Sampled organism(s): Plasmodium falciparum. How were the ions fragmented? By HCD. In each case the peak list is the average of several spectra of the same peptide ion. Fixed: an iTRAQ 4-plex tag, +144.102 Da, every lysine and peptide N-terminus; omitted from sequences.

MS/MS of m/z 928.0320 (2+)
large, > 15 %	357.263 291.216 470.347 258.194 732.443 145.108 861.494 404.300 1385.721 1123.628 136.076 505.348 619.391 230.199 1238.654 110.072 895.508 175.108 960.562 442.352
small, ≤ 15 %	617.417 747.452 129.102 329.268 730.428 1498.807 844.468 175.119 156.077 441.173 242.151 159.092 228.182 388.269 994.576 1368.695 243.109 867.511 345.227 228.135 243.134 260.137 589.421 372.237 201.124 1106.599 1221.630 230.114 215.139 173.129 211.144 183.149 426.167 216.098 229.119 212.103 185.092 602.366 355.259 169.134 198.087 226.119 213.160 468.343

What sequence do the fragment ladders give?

Neutral mass 1854.049 Da (precursor m/z 928.0320, 2+).

y ladder (C-terminus first), start = water + proton (19.018):
y1 291.216: +272.198 = K(+144.10)
y2 404.300: +113.084 = L/I
y3 505.348: +101.048 = T
y4 619.391: +114.043 = N
y5 747.452: +128.061 = Q
y6 861.494: +114.042 = N
y7 960.562: +99.068 = V
y8 1123.628: +163.066 = Y
y9 1238.654: +115.026 = D
y10 1385.721: +147.067 = F
y11 1498.807: +113.086 = L/I
From the last y ion to the whole peptide (MH+): 356.25 = a gap (could be L/I + V, after taking off the terminal +144.10, in either order)

b ions: N-terminus first, starting mass one proton (1.007):
b1 258.194: +257.187 = L/I with the terminal +144.10
b2 357.263: +99.069 = V
b3 470.347: +113.084 = L/I
b4 617.417: +147.070 = F
b5 732.443: +115.026 = D
b6 895.508: +163.065 = Y
b7 994.576: +99.068 = V

Calculated mass 1854.049 Da; matched peptide LVIFDYVNQNTIK. The mass differences alone cannot distinguish L from I.

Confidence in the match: confident, 99%
Fragment matches:
136.076	Imm-Y
145.108	whole tag
198.087	int. NT-H2O
213.160	int. VI
215.139	int. TI
216.098	int. NT
230.199	a1
243.109	int. NQ
258.194	b1
291.216	y1
329.268	a2
357.263	b2
404.300	y2
426.167	int. FDY
442.352	a3
470.347	b3
505.348	y3
589.421	a4
602.366	y4-NH3
617.417	b4
619.391	y4
730.428	y5-NH3
732.443	b5
747.452	y5
844.468	y6-NH3
861.494	y6
867.511	a6
895.508	b6
960.562	y7
994.576	b7
1106.599	y8-NH3
1123.628	y8
1221.630	y9-NH3
1238.654	y9
1368.695	y10-NH3
1385.721	y10
1498.807	y11